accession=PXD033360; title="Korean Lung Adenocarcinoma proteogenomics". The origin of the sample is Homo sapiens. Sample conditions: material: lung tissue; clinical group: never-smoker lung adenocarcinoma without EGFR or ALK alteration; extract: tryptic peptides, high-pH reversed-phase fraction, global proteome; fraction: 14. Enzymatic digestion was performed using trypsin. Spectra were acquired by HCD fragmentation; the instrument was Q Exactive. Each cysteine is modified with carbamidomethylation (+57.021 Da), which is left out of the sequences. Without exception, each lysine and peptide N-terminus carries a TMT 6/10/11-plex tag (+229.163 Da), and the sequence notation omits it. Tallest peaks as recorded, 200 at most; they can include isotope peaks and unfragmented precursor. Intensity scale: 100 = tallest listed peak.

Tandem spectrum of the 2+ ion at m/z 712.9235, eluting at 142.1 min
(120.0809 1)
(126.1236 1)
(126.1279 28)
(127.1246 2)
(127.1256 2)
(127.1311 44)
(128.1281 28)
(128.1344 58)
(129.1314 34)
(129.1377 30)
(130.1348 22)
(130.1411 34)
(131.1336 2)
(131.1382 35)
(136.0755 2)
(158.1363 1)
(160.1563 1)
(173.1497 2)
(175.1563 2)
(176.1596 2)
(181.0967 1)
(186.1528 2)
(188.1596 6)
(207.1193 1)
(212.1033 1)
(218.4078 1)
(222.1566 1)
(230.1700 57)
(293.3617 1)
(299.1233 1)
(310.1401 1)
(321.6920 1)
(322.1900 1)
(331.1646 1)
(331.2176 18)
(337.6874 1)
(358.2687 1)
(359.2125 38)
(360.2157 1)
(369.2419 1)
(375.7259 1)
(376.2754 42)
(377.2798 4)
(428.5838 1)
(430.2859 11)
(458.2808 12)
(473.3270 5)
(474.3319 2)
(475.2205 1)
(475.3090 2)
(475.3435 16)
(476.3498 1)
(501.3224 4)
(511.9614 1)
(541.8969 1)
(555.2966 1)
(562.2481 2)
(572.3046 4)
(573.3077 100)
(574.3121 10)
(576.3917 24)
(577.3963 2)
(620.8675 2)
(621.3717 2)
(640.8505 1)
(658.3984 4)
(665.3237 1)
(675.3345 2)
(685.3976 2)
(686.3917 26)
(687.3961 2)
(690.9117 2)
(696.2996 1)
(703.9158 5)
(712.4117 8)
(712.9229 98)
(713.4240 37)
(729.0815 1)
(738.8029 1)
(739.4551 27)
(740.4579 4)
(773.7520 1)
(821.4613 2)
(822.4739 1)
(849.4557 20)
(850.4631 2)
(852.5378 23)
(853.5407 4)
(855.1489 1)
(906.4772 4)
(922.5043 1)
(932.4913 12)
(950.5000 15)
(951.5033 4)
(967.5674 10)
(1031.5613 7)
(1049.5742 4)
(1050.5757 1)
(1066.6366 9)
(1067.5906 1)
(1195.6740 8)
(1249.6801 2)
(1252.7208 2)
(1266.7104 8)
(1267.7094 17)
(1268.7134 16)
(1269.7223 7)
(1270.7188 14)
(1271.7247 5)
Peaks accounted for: {"376.28": "y1", "475.34": "y2", "576.39": "y3", "739.46": "y4", "852.54": "y5", "967.57": "y6", "1066.64": "y7", "359.21": "b1", "458.28": "b2", "573.31": "b3", "686.39": "b4", "849.46": "b5", "950.50": "b6", "1049.57": "b7", "555.30": "b3-H2O", "932.49": "b6-H2O", "1031.56": "b7-H2O", "331.22": "a1", "430.29": "a2", "658.40": "a4", "821.46": "a5", "922.50": "a6", "703.92": "precursor-H2O++", "712.92": "precursor++", "136.08": "Imm-Y", "230.17": "cleaved tag", "126.12": "tag reporter", "126.13": "tag reporter", "127.12": "tag reporter", "127.13": "tag reporter", "127.13": "tag reporter", "128.13": "tag reporter", "128.13": "tag reporter", "129.13": "tag reporter", "129.14": "tag reporter", "130.13": "tag reporter", "130.14": "tag reporter", "131.13": "tag reporter", "131.14": "tag reporter", "360.22": "b1 M+1", "377.28": "y1 M+1", "476.35": "y2 M+1", "574.31": "b3 M+1", "577.40": "y3 M+1", "687.40": "b4 M+1", "713.42": "precursor++ M+1", "740.46": "y4 M+1", "850.46": "b5 M+1", "853.54": "y5 M+1", "951.50": "b6 M+1", "1050.58": "b7 M+1"}
Plausible peptides:
- EVDIYTVK [high]
Monoisotopic mass: 1423.8328 Da
Bonds covered: 7 of 7
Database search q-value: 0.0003
Order not shown by the fragments: none